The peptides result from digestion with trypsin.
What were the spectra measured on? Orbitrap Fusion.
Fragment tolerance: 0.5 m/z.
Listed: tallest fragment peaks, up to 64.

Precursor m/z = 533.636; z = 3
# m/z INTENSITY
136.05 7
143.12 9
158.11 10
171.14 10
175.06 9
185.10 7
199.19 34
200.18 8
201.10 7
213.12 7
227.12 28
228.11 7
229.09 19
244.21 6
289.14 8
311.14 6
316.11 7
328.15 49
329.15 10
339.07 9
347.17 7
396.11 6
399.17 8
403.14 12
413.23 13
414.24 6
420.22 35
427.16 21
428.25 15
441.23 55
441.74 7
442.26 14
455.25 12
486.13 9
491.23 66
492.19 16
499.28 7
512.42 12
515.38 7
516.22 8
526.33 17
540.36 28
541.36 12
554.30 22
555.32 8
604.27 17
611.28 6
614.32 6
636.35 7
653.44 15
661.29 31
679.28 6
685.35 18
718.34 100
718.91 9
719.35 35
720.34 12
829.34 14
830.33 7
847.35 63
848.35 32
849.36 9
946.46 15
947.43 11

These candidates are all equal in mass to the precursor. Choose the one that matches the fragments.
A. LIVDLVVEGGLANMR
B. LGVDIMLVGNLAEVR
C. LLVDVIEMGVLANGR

Option: A; peptide: LIVDLVVEGGLANMR.

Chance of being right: 99%
Fragment annotation:
- 175.06: y1
- 199.19: a2
- 227.12: b2
- 289.14: y2-NH3
- 403.14: y3-NH3
- 413.23: a4
- 420.22: y3
- 441.74: b8++
- 491.23: y4
- 492.19: y4 13C
- 526.33: a5
- 554.30: b5
- 555.32: b5 13C
- 604.27: y5
- 653.44: b6
- 661.29: y6
- 718.34: y7
- 829.34: y8-H2O
- 847.35: y8
- 848.35: y8 13C
- 946.46: y9
- 947.43: y9 13C